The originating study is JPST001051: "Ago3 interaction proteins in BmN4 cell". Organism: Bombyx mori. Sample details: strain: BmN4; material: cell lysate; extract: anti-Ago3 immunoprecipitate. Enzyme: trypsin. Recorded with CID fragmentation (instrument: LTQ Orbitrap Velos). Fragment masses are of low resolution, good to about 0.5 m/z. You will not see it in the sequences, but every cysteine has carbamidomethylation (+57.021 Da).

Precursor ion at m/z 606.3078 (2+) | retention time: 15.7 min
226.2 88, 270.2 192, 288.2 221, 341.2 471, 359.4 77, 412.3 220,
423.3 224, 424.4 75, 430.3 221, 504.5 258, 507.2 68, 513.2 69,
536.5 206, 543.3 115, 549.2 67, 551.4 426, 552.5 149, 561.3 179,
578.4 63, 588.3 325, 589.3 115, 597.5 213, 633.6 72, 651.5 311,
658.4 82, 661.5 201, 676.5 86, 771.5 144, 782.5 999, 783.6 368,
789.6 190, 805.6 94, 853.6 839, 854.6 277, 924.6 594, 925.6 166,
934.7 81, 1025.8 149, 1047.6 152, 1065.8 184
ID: DATAAMDLYLK
Posterior probability: 0.99
Mods: none
Calculated monoisotopic mass: 1210.5904 Da
Intensity explained: 80%
Observed mass: 1210.601 Da
Stretches of unproven order: Y9-K11
Fragment ions:
270.2 b3-18
288.2 b3
341.2 b4-18
359.4 b4
412.3 b5-18
423.3 y3
424.4 y3 iso1
430.3 b5
504.5 y9-18^2
513.2 y9^2
536.5 y4
543.3 b6-18
549.2 y10^2
561.3 b6
597.5 precursor-18^2
633.6 y5-18
651.5 y5
658.4 b7-18
676.5 b7
771.5 b8-18
782.5 y6
783.6 y6 iso1
789.6 b8
853.6 y7
854.6 y7 iso1
924.6 y8
925.6 y8 iso1
1025.8 y9
1047.6 b10-18